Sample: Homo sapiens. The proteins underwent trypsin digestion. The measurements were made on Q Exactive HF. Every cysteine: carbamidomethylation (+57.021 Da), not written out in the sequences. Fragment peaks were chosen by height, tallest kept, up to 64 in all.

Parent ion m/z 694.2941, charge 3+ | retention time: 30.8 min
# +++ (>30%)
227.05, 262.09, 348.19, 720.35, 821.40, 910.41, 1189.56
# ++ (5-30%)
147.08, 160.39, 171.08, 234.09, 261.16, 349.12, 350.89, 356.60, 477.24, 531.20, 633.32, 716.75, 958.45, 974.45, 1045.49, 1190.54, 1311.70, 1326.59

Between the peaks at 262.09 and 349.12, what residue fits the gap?
For a gap of 87.03, the match is serine (S), with residue mass 87.03.

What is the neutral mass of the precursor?
Mass (neutral) 2079.860 Da, computed as (m/z − 1.00728) × 3.

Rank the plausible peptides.
TCSSMTSHGSSHTSGVESGGK (near certain)

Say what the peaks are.
262.09 → b(2)
348.19 → y(4)
821.40 → y(9)
720.35 → y(8)
910.41 → y(19)++
477.24 → y(5)
958.45 → y(10)
234.09 → a(2)
633.32 → y(7)
261.16 → y(3)
349.12 → b(3)
1045.49 → y(11)